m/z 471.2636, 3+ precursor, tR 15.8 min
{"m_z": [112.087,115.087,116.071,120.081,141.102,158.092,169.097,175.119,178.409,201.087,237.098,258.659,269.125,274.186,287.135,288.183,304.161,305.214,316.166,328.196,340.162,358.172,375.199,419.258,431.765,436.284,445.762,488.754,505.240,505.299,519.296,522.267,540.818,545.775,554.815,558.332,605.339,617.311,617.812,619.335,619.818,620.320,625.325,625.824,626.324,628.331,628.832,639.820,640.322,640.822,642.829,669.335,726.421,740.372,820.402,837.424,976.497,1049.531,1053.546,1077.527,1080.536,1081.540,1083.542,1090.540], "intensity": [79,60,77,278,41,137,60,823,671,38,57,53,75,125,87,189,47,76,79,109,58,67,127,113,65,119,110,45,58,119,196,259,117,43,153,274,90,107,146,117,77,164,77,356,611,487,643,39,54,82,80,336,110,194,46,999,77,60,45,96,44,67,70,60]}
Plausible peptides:
* (tmtpro)-NRPAFFAER [very high, 99%]
Formula: C58[13C]7H99N17[15N]2O16; Calculated monoisotopic mass: 1410.7693 Da; Precursor error: -0.2 ppm; Intensity explained: 51%; Cleavages seen: 8 of 8; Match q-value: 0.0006; Protein: Annexin A7 (ANXA7, P20073); Position in protein: 416-424; Protein's organism: Homo sapiens; Observed mass: 1410.769 Da; Stretches of unproven order: none
Assigned peaks: R-NH3 immonium 112.09 | F immonium 120.08 | internal PA-CO 141.10 | y1-NH3 158.09 | internal PA 169.10 | y1 175.12 | internal AE 201.09 | y2-NH3 287.14 | b2++ 288.18 | y2 304.16 | cleaved tag 305.21 | internal PAF 316.17 | b3-NH3++ 328.20 | y3-NH3 358.17 | y3 375.20 | b1 419.26 | b5++ 445.76 | y8-NH3++ 488.75 | y4-NH3 505.24 | b6++ 519.30 | y4 522.27 | b7++ 554.82 | b2-NH3 558.33 | b8++ 619.34 | y5 669.34 | b4-NH3 726.42 | y6 740.37 | y7-NH3 820.40 | y7 837.42 | y8-NH3 976.50

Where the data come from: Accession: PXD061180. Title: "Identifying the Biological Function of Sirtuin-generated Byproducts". The specimen is from Homo sapiens. The sample: strain: HCT116; material: cell lysate; extract: soluble fraction after 48-58 °C heat gradient; multiplexed treatments: water control, O-acetyl-ADP-ribose, ADP-ribose, nicotinamide, NAD, AMP (1 mM each). Peptides were generated by digestion with trypsin. MS2 spectra: HCD, acquired on Orbitrap Fusion Lumos.